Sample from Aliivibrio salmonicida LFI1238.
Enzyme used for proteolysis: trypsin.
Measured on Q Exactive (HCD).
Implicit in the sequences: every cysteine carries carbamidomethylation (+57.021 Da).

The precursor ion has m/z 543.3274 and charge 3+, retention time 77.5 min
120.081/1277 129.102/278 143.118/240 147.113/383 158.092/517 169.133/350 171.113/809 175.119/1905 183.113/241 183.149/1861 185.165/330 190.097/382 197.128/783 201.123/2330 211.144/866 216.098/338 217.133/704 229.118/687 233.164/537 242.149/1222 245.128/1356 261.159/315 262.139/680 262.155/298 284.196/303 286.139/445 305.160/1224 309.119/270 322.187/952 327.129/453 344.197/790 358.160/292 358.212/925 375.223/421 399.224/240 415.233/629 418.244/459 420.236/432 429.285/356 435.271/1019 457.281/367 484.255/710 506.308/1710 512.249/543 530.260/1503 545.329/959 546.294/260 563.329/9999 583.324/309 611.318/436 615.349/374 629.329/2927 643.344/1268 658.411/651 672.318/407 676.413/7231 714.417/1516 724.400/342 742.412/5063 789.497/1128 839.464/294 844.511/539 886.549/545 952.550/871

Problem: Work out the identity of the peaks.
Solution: y_1 +R = 175.119 | y_2 +F = 322.187 | y_3 +L = 435.271 | y_4 +A = 506.308 | y_5 +G = 563.329 | y_6 +L = 676.413 | y_7 +I = 789.497 | y_8 +P = 886.549 | b_2 +VP = 197.128 | b_3 +F = 344.197 | b_4 +I = 457.281 | b_6 +GD = 629.329 | b_7 +I = 742.412 | b_8 +P = 839.464 | b_9 +I = 952.550 | y_1-NH3 = 158.092 | y_2-NH3 = 305.160 | y_3-NH3 = 418.244 | b_6-H2O = 611.318 | b_7-H2O = 724.400 | a_2 = 169.133 | a_4 = 429.285 | a_7 = 714.417 | internal IG-CO = 143.118 | internal IG = 171.113 | internal IP-CO = 183.149 | internal DI-CO = 201.123 | internal IP = 211.144 | internal PF-CO = 217.133 | internal DI = 229.118 | internal FI-CO = 233.164 | internal LGA = 242.149 | internal PF = 245.128 | internal FI = 261.159 | internal ILG = 284.196 | internal IGD = 286.139 | internal PFI = 358.212 | internal IGDI = 399.224 | internal PFIG = 415.233 | internal PFIGD = 530.260 | internal PFIGDI = 643.344 | immonium F = 120.081

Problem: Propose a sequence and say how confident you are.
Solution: VPFIGDIPILGALFR, probability 90%

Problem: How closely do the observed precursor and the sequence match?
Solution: m/z calculated: 543.3239. Resulting error: +6.5 ppm.

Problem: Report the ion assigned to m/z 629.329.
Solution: m/z 629.329 is assigned as b_6, that is, the first 6 residues (VPFIGD), charge 1+.

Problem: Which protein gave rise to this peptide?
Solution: Type II/III secretion system protein (VSAL_II0369, B6EQZ3), residues 363 to 377.